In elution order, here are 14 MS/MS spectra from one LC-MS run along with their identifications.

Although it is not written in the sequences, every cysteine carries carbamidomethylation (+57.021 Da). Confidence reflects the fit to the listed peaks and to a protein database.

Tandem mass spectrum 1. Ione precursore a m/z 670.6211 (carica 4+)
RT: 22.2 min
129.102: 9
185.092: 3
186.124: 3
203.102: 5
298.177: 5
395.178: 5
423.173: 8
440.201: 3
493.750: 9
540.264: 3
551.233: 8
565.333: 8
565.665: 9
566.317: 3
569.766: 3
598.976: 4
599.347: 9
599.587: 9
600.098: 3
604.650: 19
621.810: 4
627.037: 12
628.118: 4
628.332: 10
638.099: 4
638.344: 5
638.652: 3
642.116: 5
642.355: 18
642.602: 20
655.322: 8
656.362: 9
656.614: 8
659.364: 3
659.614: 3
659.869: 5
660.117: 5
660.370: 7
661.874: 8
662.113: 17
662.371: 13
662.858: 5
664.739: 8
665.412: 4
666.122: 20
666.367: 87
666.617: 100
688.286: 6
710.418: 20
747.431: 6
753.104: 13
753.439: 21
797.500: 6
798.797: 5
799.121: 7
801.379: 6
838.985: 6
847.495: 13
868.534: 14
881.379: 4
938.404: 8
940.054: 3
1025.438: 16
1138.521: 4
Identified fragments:
- 185.092: internal PS
- 186.124: internal GK
- 395.178: a5
- 423.173: b5
- 493.750: b10(2+)
- 551.233: b6
- 565.333: y16(3+)
- 565.665: y16(3+) M+1
- 604.650: b17(3+)
- 627.037: y18(3+)
- 628.332: b18(3+)
- 642.116: y24(4+)
- 664.739: y19(3+)
- 666.122: precursor-H2O(4+)
- 666.367: precursor-NH3(4+)
- 666.617: precursor-NH3(4+) M+1
- 688.286: b7
- 710.418: y20(3+)
- 753.104: y21(3+)
- 753.439: y21(3+) M+1
- 797.500: y8
- 798.797: y22(3+)
- 801.379: b8
- 838.985: y16-NH3(2+)
- 847.495: y16(2+)
- 868.534: y9
- 940.054: y18(2+)
Match: GGGNHQHIGKPSTIRRDAPAGRKVGL [probable]
Backbone bonds with an ion: 9 of 25
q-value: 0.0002
Source protein: Large ribosomal subunit protein uL2 (RPL8, P62917)
Measured neutral mass: 2678.455 Da

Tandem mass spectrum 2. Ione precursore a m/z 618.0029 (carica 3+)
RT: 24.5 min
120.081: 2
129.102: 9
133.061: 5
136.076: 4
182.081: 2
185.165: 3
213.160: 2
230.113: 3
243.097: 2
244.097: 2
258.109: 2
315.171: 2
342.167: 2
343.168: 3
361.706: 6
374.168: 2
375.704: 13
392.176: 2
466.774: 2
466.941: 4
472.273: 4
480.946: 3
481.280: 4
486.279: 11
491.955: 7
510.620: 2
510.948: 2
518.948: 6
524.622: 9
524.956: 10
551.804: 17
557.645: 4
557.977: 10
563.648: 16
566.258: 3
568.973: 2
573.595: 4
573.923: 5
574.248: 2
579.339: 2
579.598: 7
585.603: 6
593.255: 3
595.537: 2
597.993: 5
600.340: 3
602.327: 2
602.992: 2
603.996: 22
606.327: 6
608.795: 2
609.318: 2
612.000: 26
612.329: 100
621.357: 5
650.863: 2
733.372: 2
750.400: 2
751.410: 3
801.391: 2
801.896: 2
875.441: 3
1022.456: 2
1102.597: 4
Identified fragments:
- 136.076: imm(Y)
- 182.081: y1
- 375.704: b7(2+)
- 551.804: y9(2+)
- 612.000: precursor-H2O(3+)
- 612.329: precursor-NH3(3+)
- 621.357: b6
- 650.863: b12(2+)
- 733.372: b7-NH3
- 750.400: b7
- 875.441: y7-NH3
- 1102.597: y9
Match: GGPPRREPLPSRRDVY [probable]
Backbone bonds with an ion: 4 of 15
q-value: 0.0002
Measured neutral mass: 1850.987 Da

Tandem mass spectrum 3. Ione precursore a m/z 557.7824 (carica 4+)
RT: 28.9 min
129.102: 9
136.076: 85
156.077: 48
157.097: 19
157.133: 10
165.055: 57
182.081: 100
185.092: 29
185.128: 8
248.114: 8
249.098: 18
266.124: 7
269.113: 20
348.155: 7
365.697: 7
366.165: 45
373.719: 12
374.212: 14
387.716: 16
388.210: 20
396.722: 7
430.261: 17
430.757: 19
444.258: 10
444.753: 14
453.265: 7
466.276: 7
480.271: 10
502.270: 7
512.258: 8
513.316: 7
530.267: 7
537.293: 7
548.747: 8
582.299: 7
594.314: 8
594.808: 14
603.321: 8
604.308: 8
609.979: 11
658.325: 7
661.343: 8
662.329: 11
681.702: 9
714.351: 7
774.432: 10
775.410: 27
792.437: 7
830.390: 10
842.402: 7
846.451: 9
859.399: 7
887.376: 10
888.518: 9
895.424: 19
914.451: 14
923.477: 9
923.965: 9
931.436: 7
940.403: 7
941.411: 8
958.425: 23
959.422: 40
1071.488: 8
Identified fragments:
- 136.076: imm(Y)
- 157.097: internal PS-CO
- 157.133: internal IA-CO
- 182.081: y1
- 185.092: internal PS
- 185.128: internal IA
- 248.114: b2-H2O
- 249.098: b2-NH3
- 266.124: b2
- 269.113: y2
- 348.155: y3-H2O
- 366.165: y3
- 387.716: b7-H2O(2+)
- 388.210: b7-NH3(2+)
- 396.722: b7(2+)
- 444.258: b8-H2O(2+)
- 444.753: b8-NH3(2+)
- 453.265: b8(2+)
- 480.271: b9-NH3(2+)
- 537.293: b10-NH3(2+)
- 594.314: b11-H2O(2+)
- 594.808: b11-NH3(2+)
- 603.321: b11(2+)
- 661.343: b6-H2O
- 662.329: b6-NH3
- 774.432: b7-H2O
- 775.410: b7-NH3
- 792.437: b7
- 895.424: y8
Match: QHGKVEIIANDQGNRTTPSY [probable]
Backbone bonds with an ion: 8 of 19
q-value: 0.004
Measured neutral mass: 2227.100 Da

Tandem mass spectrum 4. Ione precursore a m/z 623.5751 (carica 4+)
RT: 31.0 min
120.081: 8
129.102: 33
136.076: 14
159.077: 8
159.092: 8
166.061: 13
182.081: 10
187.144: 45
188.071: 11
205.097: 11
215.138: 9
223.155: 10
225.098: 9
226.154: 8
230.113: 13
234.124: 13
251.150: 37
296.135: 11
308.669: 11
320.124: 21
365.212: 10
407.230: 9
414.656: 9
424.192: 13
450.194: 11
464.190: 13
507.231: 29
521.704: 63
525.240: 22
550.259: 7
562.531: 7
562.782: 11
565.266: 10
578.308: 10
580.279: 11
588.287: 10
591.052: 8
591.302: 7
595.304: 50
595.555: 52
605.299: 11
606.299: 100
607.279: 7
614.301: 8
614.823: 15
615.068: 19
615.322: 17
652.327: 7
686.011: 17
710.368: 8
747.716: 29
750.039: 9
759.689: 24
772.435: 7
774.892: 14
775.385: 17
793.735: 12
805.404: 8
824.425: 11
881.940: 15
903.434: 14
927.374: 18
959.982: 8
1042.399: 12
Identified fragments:
- 223.155: a2
- 251.150: b2
- 365.212: b7(2+)
- 595.304: y22(4+)
- 595.555: y22(4+) M+1
- 652.327: y12-NH3(2+)
- 686.011: y19(3+)
- 710.368: y13(2+)
- 747.716: y21(3+)
- 772.435: y7
- 774.892: y14(2+)
- 824.425: y15(2+)
- 881.940: y16(2+)
- 959.982: y18(2+)
Match: LHGKHGVDVEVQGPHEARDGQLL [probable]
Backbone bonds with an ion: 9 of 22
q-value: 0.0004
Source protein: Helicase MOV-10 (MOV10, Q9HCE1)
Measured neutral mass: 2490.271 Da

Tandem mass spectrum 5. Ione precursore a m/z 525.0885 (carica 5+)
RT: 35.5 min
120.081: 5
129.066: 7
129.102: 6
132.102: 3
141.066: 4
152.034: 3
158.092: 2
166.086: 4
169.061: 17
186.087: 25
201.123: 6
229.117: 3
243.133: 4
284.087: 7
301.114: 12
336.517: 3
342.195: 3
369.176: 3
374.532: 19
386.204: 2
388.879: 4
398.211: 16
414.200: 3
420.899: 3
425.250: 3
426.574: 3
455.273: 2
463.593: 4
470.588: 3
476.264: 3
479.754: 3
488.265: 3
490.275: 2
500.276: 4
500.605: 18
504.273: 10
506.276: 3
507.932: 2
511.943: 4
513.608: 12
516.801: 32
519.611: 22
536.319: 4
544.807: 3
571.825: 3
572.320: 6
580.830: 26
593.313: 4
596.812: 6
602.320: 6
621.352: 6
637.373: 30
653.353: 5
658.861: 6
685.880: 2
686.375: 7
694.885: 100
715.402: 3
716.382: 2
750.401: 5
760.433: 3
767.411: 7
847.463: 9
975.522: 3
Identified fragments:
- 132.102: y1
- 243.133: y2-H2O
- 336.517: b9(3+)
- 374.532: b10(3+)
- 398.211: b11(3+)
- 455.273: b4
- 479.754: y9-NH3(2+)
- 488.265: y9(2+)
- 504.273: b9(2+)
- 511.943: b14(3+)
- 544.807: y10(2+)
- 593.313: y11-H2O(2+)
- 596.812: b11(2+)
- 602.320: y11(2+)
- 653.353: b12(2+)
- 658.861: y12(2+)
- 715.402: y13(2+)
- 760.433: y7
- 767.411: b14(2+)
- 847.463: y8
- 975.522: y9
Match: RQGLTKDAHNALLDIQSSGRAKEL [secure]
Backbone bonds with an ion: 11 of 23
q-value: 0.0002
Measured neutral mass: 2620.406 Da

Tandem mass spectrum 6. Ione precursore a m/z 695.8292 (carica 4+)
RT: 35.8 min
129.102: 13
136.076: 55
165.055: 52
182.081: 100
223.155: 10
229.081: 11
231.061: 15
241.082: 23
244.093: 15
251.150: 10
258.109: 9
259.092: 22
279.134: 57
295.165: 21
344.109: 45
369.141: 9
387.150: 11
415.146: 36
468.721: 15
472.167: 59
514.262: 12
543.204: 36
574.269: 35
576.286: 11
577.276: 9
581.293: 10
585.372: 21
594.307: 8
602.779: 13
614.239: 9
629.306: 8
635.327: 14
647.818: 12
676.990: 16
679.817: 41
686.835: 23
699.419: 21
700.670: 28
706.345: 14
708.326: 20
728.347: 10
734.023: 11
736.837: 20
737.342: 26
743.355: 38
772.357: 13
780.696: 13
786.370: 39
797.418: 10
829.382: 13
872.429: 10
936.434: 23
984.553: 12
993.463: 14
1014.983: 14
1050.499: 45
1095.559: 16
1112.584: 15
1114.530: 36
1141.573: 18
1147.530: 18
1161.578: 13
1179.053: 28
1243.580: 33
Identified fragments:
- 136.076: imm(Y)
- 182.081: y1
- 244.093: b2
- 295.165: y2
- 369.141: internal QEE-H2O
- 387.150: internal QEE
- 514.262: b9(2+)
- 629.306: b11(2+)
- 676.990: b18(3+)
- 700.670: b19(3+)
- 737.342: b13(2+)
- 743.355: b20(3+)
- 786.370: b21(3+)
- 829.382: b22(3+)
- 1014.983: b18(2+)
- 1050.499: b19(2+)
- 1114.530: b20(2+)
- 1179.053: b21(2+)
- 1243.580: b22(2+)
Match: DQGKDRDLVTEDTGVRNEAQEEIY [probable]
Backbone bonds with an ion: 10 of 23
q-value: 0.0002
Source protein: Nucleolar GTP-binding protein 2 (GNL2, Q13823)
Measured neutral mass: 2779.288 Da

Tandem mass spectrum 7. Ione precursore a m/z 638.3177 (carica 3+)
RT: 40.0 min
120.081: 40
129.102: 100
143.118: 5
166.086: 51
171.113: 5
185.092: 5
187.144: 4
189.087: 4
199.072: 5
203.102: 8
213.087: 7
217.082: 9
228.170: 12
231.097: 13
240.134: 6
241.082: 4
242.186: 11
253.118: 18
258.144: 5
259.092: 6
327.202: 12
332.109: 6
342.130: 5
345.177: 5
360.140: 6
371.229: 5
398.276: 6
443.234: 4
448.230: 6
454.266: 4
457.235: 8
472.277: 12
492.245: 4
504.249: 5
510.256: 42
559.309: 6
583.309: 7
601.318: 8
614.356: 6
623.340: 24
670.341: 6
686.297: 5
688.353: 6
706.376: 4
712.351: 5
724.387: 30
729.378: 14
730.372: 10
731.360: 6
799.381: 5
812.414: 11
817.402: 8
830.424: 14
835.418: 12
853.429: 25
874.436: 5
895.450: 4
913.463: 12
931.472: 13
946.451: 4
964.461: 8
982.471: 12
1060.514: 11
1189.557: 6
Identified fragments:
- 120.081: imm(F)
- 143.118: internal GL-CO
- 166.086: y1
- 171.113: internal GL
- 185.092: internal TT-H2O
- 189.087: internal SE-CO
- 199.072: internal SE-H2O
- 203.102: internal TT
- 213.087: internal TE-H2O
- 217.082: internal SE
- 228.170: b2
- 231.097: internal TE
- 240.134: internal KE-H2O
- 241.082: internal EE-H2O
- 242.186: internal LK
- 253.118: y2
- 258.144: internal KE
- 259.092: internal EE
- 332.109: internal SED
- 342.130: internal TEE-H2O
- 345.177: internal KES
- 360.140: internal TEE
- 371.229: internal LKE
- 398.276: b4
- 457.235: b9-H2O(2+)
- 472.277: internal ETLK
- 492.245: y4-H2O
- 510.256: y4
- 614.356: b6
- 623.340: y5
- 706.376: y6-H2O
- 712.351: b7-NH3
- 724.387: y6
- 729.378: b7
- 812.414: b8-H2O
- 830.424: b8
- 835.418: y7-H2O
- 853.429: y7
- 874.436: b16(2+)
- 913.463: b9-H2O
- 931.472: b9
- 964.461: y8-H2O
- 982.471: y8
- 1060.514: b10
- 1189.557: b11
Match: VKGLSEDTTEETLKESF [secure]
Backbone bonds with an ion: 12 of 16
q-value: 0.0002
Source protein: Nucleolin (NCL, P19338)
Measured neutral mass: 1911.931 Da

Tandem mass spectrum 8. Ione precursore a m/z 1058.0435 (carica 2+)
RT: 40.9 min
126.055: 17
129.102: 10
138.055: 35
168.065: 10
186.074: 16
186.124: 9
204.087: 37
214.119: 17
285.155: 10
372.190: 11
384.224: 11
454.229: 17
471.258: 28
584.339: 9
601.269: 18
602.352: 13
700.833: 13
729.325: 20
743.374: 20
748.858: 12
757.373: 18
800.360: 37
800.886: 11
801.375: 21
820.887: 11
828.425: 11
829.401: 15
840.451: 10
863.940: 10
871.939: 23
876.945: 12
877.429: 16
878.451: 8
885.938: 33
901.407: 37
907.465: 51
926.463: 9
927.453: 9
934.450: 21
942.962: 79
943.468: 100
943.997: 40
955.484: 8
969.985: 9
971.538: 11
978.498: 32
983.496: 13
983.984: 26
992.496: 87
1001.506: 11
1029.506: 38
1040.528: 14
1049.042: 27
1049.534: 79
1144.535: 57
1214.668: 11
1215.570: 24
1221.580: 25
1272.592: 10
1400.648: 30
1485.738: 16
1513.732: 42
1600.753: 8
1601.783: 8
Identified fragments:
- 186.124: internal NV-CO
- 214.119: internal NV
- 285.155: internal GLN
- 372.190: internal KDAG
- 384.224: internal GLNV
- 584.339: y6-H2O
- 601.269: b5
- 602.352: y6
- 700.833: b13(2+)
- 729.325: b6
- 748.858: b14-NH3(2+)
- 757.373: b14(2+)
- 800.360: b7
- 800.886: b15(2+)
- 820.887: b16-NH3(2+)
- 829.401: b16(2+)
- 876.945: b17-H2O(2+)
- 877.429: b17-NH3(2+)
- 885.938: b17(2+)
- 901.407: b8
- 934.450: b18-NH3(2+)
- 942.962: b18(2+)
- 943.468: b18(2+) M+1
- 971.538: y10
- 983.496: b19-H2O(2+)
- 983.984: b19-NH3(2+)
- 992.496: b19(2+)
- 1001.506: a9
- 1029.506: b9
- 1049.042: precursor-H2O(2+)
- 1049.534: precursor-NH3(2+)
- 1144.535: b10
- 1214.668: y12
- 1215.570: b11
- 1272.592: b12
- 1400.648: b13
- 1485.738: a14
- 1513.732: b14
- 1600.753: b15
Match: NDSQRQATKDAGQISGLNVL [secure]
Backbone bonds with an ion: 15 of 19
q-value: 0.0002
Source protein: Stress-70 protein, mitochondrial (HSPA9, P38646)
Measured neutral mass: 2114.072 Da

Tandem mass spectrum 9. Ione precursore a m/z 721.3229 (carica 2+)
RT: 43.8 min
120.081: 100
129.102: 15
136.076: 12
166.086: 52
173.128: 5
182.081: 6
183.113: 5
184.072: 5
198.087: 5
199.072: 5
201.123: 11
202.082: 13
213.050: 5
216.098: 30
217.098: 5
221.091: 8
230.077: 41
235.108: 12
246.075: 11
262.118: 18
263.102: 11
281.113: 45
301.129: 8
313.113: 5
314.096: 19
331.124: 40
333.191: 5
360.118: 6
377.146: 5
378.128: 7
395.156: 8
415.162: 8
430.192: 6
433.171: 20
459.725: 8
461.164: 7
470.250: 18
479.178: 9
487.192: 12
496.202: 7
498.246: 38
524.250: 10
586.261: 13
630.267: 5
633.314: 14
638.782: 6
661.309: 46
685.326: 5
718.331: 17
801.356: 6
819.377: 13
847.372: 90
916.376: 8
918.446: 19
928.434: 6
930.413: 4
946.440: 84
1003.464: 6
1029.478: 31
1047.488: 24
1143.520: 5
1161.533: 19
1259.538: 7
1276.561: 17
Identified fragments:
- 120.081: imm(F)
- 136.076: imm(Y)
- 166.086: y1
- 173.128: internal VT-CO
- 183.113: internal VT-H2O
- 198.087: internal TN-H2O
- 201.123: internal VT
- 202.082: internal ND-CO
- 216.098: internal TN
- 217.098: internal TN M+1
- 221.091: internal YG
- 230.077: internal ND
- 262.118: b3
- 263.102: y2-H2O
- 281.113: y2
- 301.129: internal HY
- 313.113: internal TND-H2O
- 331.124: internal TND
- 377.146: y3-H2O
- 378.128: y3-NH3
- 395.156: y3
- 430.192: internal VTND
- 470.250: a5
- 479.178: y4-NH3
- 487.192: internal HYGE
- 496.202: y4
- 498.246: b5
- 524.250: b10(2+)
- 630.267: b12-NH3(2+)
- 633.314: a6
- 638.782: b12(2+)
- 661.309: b6
- 718.331: b7
- 819.377: a8
- 847.372: b8
- 918.446: a9
- 928.434: b9-H2O
- 946.440: b9
- 1029.478: b10-H2O
- 1047.488: b10
- 1143.520: b11-H2O
- 1161.533: b11
- 1259.538: b12-NH3
- 1276.561: b12
Match: GGFVHYGEVTNDF [secure]
Backbone bonds with an ion: 9 of 12
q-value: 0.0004
Source protein: Large ribosomal subunit protein uL3 (RPL3, P39023)
Measured neutral mass: 1440.631 Da

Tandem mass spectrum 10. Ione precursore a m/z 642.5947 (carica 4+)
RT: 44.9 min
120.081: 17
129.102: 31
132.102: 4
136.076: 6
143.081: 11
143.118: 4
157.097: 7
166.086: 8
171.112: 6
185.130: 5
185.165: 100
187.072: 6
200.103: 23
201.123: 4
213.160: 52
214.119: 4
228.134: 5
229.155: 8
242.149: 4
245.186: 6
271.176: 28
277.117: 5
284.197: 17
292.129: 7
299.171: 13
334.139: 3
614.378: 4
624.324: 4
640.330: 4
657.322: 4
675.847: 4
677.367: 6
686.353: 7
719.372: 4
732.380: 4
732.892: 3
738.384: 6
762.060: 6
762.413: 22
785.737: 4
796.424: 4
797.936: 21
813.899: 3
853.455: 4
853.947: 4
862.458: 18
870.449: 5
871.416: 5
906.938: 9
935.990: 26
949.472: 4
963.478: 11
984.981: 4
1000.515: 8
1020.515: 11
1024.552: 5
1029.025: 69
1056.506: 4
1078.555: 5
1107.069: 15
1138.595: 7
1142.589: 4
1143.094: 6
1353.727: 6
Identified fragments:
- 120.081: imm(F)
- 129.102: internal GV-CO
- 132.102: y1
- 143.081: internal AA
- 143.118: internal VA-CO
- 157.097: internal GV
- 171.112: internal VA
- 185.130: internal AL
- 185.165: a2
- 187.072: internal GE
- 200.103: internal AAG
- 201.123: internal IS
- 213.160: b2
- 214.119: internal GVG
- 228.134: internal AGV
- 242.149: internal VAA
- 245.186: y2
- 277.117: internal EF
- 284.197: b3
- 299.171: internal VAAG
- 334.139: internal GEF
- 624.324: y17(3+)
- 677.367: y12(2+)
- 686.353: y19(3+)
- 719.372: y20(3+)
- 738.384: y21(3+)
- 762.060: y22(3+)
- 762.413: y14(2+)
- 785.737: y23(3+)
- 797.936: y15(2+)
- 853.455: y16-H2O(2+)
- 853.947: y16-NH3(2+)
- 862.458: y16(2+)
- 935.990: y17(2+)
- 1000.515: y18(2+)
- 1020.515: y19-NH3(2+)
- 1024.552: y9
- 1029.025: y19(2+)
- 1078.555: y20(2+)
- 1107.069: y21(2+)
- 1138.595: y10
- 1142.589: y22(2+)
- 1143.094: y22(2+) M+1
- 1353.727: y12
Match: IVAAGVGEFEAGISKNGQTREHALL [secure]
Backbone bonds with an ion: 15 of 24
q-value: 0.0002
Measured neutral mass: 2566.350 Da

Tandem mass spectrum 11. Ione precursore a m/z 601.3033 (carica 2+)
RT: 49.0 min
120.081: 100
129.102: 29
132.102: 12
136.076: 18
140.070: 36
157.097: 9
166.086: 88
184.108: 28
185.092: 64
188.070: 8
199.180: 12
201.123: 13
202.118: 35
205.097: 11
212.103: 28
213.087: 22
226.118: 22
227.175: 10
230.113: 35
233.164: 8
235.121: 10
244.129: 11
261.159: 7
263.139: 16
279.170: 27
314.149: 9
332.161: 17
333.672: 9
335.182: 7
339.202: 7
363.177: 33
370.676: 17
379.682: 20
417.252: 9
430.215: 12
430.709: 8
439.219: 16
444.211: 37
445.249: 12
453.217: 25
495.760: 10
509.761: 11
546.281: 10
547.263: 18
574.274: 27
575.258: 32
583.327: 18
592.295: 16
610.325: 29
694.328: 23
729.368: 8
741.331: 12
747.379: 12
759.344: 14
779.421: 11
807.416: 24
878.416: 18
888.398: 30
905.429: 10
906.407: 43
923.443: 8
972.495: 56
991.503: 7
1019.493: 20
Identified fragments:
- 120.081: imm(F)
- 157.097: internal PS-CO
- 166.086: y1
- 185.092: internal PS
- 202.118: a2
- 212.103: b2-H2O
- 213.087: b2-NH3
- 226.118: internal PQ
- 230.113: b2
- 235.121: internal HP
- 261.159: y2-H2O
- 279.170: y2
- 314.149: internal PSF-H2O
- 332.161: internal PSF
- 363.177: internal PQH
- 379.682: b7-H2O(2+)
- 453.217: b8-H2O(2+)
- 509.761: b9-H2O(2+)
- 547.263: internal PQHPS
- 574.274: b5-H2O
- 575.258: b5-NH3
- 610.325: y5
- 694.328: internal PQHPSF
- 729.368: y6-H2O
- 747.379: y6
- 759.344: b7-NH3
- 905.429: b8-H2O
- 906.407: b8-NH3
- 923.443: b8
- 972.495: y8
- 1019.493: b9-NH3
Match: QTPQHPSFLF [secure]
Backbone bonds with an ion: 5 of 9
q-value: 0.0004
Source protein: Galectin-3-binding protein (LGALS3BP, Q08380)
Measured neutral mass: 1200.592 Da

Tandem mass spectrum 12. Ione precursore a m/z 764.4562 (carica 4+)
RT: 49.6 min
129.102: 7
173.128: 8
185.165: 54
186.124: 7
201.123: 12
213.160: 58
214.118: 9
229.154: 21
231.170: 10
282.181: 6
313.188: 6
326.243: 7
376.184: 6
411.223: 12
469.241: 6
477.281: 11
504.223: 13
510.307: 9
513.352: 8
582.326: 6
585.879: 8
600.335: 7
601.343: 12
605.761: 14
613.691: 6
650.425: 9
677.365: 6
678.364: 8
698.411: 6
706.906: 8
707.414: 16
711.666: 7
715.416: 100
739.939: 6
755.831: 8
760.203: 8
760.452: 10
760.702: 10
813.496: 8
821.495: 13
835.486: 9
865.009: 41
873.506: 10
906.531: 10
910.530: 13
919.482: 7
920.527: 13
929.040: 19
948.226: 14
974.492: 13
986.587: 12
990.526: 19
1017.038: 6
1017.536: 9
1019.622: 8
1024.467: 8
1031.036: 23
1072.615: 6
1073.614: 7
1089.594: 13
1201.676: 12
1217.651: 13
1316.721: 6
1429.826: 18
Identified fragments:
- 173.128: internal LS-CO
- 185.165: a2
- 201.123: internal LS
- 213.160: b2
- 229.154: y2
- 282.181: internal PAL
- 326.243: b3
- 411.223: internal PALE
- 477.281: y13(3+)
- 510.307: y9(2+)
- 513.352: y4
- 698.411: b13-H2O(2+)
- 706.906: y13-NH3(2+)
- 707.414: b13(2+)
- 715.416: y13(2+)
- 760.203: precursor-NH3(4+)
- 760.452: precursor-NH3(4+) M+1
- 760.702: precursor-NH3(4+) M+2
- 813.496: b15(2+)
- 821.495: y15(2+)
- 835.486: y7
- 865.009: y16(2+)
- 906.531: y8
- 910.530: y25(3+)
- 920.527: y17-NH3(2+)
- 929.040: y17(2+)
- 948.226: y26(3+)
- 1019.622: y9
- 1072.615: y20(2+)
- 1429.826: y13
Match: VLLSEKKISSIQSIVPALEIANAHRKPL [probable]
Backbone bonds with an ion: 12 of 27
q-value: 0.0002
Source protein: 60 kDa heat shock protein, mitochondrial (HSPD1, P10809)
Measured neutral mass: 3053.796 Da

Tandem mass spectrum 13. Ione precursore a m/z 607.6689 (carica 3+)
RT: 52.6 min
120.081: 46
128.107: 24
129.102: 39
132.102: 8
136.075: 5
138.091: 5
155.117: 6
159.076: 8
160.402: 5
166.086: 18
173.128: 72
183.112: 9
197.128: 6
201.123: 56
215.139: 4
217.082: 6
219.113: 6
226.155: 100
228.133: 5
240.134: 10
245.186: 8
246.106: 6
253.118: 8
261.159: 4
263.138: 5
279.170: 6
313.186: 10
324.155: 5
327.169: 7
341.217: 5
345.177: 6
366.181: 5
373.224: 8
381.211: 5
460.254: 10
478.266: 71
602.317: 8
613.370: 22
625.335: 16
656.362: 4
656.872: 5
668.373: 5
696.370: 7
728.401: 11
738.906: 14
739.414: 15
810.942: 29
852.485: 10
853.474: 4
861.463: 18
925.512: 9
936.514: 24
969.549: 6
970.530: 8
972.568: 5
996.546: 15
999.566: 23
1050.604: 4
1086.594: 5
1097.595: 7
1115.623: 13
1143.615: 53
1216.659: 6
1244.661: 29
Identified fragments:
- 120.081: imm(F)
- 159.076: internal TG
- 166.086: y1
- 173.128: a2
- 183.112: b2-H2O
- 201.123: b2
- 219.113: internal AF
- 226.155: internal PK
- 240.134: b3-H2O
- 246.106: internal TGS
- 253.118: y2
- 313.186: internal PKS
- 327.169: b4-H2O
- 345.177: b4
- 373.224: internal FPK
- 381.211: y3
- 460.254: y4-H2O
- 478.266: y4
- 625.335: y5
- 668.373: internal PSIRDV
- 696.370: y6
- 810.942: y15(2+)
- 861.463: y16(2+)
Match: VTGSPSIRDVIAFPKSF [secure]
Backbone bonds with an ion: 9 of 16
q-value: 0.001
Source protein: Aspartate--tRNA ligase, mitochondrial (DARS2, Q6PI48)
Measured neutral mass: 1819.985 Da

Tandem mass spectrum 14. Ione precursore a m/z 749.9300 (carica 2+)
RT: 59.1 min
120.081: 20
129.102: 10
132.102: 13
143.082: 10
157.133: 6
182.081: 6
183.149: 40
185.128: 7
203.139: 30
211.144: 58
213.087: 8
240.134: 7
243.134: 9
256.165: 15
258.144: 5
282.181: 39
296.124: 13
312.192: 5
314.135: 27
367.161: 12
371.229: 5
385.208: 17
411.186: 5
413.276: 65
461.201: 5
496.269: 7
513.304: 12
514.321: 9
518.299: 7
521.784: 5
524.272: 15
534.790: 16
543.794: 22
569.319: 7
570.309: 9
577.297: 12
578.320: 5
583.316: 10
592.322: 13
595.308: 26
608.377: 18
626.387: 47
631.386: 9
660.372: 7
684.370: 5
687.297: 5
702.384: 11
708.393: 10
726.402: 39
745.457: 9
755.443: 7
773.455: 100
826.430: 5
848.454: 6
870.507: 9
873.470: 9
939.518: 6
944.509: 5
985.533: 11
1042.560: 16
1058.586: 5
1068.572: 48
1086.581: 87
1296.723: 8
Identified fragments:
- 120.081: imm(F)
- 132.102: y1
- 143.082: b2
- 183.149: internal PL-CO
- 185.128: y2-H2O
- 203.139: y2
- 211.144: internal PL
- 213.087: internal PD
- 240.134: internal EK-H2O
- 243.134: internal LE
- 256.165: b3
- 258.144: internal EK
- 282.181: internal PLA
- 296.124: internal PDT-H2O
- 312.192: internal TPL
- 314.135: internal PDT
- 371.229: internal LEK
- 385.208: b4
- 411.186: internal PDTP
- 413.276: y4
- 461.201: internal FPDT
- 513.304: b5
- 514.321: y5
- 518.299: internal EKLF
- 524.272: internal PDTPL
- 534.790: b10-H2O(2+)
- 543.794: b10(2+)
- 583.316: b11-H2O(2+)
- 592.322: b11(2+)
- 595.308: internal PDTPLA
- 608.377: b6-H2O
- 626.387: b6
- 708.393: y7-H2O
- 726.402: y7
- 745.457: a7
- 755.443: b7-H2O
- 773.455: b7
- 870.507: b8
- 873.470: y8
- 985.533: b9
- 1058.586: a10
- 1068.572: b10-H2O
- 1086.581: b10
- 1296.723: b12
Match: AALEKLFPDTPLAL [secure]
Backbone bonds with an ion: 12 of 13
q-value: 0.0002
Source protein: Interleukin enhancer-binding factor 3 (ILF3, Q12906)
Measured neutral mass: 1497.845 Da

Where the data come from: Sampled organism(s): Homo sapiens. Experimental condition: strain: HEK 293T; extract: chymotrypsin digest. Protein cleavage by chymotrypsin. Data were collected with HCD fragmentation on Q Exactive.